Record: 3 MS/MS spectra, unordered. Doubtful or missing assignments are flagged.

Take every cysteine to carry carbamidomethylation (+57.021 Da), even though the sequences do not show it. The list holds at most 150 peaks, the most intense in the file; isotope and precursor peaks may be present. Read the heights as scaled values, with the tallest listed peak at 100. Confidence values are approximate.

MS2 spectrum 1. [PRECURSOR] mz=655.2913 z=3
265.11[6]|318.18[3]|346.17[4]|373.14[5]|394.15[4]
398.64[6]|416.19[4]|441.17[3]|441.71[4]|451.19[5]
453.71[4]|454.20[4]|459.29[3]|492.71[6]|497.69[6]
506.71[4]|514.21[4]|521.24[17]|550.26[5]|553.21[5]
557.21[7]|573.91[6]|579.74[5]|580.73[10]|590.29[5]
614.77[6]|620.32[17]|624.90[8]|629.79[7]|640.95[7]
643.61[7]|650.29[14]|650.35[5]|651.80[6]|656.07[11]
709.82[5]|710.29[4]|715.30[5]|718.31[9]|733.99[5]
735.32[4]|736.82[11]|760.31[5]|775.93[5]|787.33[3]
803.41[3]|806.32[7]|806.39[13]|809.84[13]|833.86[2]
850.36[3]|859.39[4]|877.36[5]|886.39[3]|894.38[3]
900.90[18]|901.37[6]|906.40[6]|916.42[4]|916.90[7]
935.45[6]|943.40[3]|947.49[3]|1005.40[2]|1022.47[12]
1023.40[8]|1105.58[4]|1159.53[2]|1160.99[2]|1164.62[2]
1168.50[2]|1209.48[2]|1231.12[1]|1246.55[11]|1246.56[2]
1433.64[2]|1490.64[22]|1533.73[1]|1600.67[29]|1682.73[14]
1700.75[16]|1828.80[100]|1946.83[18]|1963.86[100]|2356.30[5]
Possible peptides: no peptide assigned

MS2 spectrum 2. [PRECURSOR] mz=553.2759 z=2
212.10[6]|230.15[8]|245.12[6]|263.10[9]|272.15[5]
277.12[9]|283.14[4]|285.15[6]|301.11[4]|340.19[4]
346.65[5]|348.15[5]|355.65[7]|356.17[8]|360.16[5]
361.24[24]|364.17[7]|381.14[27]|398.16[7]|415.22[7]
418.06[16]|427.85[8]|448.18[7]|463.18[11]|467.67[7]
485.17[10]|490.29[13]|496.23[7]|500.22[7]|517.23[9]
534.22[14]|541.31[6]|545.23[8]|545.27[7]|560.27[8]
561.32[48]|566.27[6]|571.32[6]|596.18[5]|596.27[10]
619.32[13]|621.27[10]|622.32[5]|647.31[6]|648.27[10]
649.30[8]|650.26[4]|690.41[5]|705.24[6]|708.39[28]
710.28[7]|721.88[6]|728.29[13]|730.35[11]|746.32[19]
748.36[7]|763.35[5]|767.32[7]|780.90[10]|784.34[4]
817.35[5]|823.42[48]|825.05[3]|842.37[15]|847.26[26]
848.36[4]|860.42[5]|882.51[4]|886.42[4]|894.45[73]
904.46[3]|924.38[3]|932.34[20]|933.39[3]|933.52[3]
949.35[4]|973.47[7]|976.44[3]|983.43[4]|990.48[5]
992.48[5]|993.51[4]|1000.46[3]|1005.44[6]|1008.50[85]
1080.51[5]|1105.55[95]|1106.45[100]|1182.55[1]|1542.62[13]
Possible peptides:
1. PNADFAEITK, firm
Formula: C49H76N12O17 | Monoisotopic mass: 1104.5451 Da | Error: -7.1 ppm | Protein: Albumin (Alb, P07724) | Species: Mus musculus | Cleavage: one end was not made by the enzyme
Annotation: y3 361.24 | y4 490.29 | y5 561.32 | y6 708.39 | y7 823.42 | y8 894.45 | y9 1008.50 | b2 212.10 | b3 283.14 | b4 398.16 | b5 545.23 | y2-H2O 230.15 | y9-H2O 990.48 | y9-NH3^2+ 496.23 | b4-NH3 381.14 | b7-NH3 728.29 | parent 1105.55 | internal NAD 301.11 | internal AEIT 415.22 | internal DFAE 463.18

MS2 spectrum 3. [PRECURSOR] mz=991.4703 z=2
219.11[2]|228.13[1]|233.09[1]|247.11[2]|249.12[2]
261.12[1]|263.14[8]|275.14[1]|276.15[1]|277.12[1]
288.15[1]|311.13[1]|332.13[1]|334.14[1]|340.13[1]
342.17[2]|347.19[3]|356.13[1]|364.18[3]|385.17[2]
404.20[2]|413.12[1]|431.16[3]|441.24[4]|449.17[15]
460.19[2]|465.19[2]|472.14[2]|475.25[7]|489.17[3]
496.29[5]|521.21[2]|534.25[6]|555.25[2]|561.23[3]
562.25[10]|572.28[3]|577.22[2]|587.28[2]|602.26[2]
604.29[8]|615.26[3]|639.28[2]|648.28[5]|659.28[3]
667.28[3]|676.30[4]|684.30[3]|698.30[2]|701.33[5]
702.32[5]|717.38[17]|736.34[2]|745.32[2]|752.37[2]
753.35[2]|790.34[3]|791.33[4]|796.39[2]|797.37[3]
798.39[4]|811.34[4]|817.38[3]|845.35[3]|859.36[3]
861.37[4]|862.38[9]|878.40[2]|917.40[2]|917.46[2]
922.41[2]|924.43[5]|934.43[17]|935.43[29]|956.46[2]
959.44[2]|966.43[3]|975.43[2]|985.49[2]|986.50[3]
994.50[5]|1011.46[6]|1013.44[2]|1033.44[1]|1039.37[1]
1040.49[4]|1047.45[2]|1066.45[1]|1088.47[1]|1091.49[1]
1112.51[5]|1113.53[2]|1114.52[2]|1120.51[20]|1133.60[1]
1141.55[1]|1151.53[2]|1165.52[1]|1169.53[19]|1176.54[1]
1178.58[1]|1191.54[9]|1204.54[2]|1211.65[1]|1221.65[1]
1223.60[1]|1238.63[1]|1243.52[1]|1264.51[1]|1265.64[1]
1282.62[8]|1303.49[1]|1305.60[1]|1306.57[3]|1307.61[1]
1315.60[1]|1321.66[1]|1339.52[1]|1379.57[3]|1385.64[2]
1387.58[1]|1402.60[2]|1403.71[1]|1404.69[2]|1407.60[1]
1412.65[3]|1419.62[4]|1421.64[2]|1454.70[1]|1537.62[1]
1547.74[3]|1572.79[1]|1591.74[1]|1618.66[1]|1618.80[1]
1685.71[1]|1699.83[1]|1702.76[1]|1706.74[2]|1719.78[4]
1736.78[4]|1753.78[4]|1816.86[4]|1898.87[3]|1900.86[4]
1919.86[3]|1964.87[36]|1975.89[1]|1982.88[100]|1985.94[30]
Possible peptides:
1. FTDTNPQVYHQSSLTPF, tentative
Annotation: y2 263.14 | y3 364.18 | y10 1178.58 | y12 1403.71 | y14 1618.80 | b2 249.12 | b4 465.19 | b6 676.30 | b9 1066.45 | b10^2+ 602.26 | b13^2+ 753.35 | b15 1719.78 | b16 1816.86 | b5-H2O 561.23 | b6-NH3 659.28 | b15-NH3 1702.76

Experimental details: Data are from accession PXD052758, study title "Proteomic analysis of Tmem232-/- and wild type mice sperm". Taxonomy: Mus musculus. Protease used: trypsin. MS instrument: timsTOF Pro. The peak lists were processed by MaxQuant, which moves fragments of known charge to their 1+ m/z.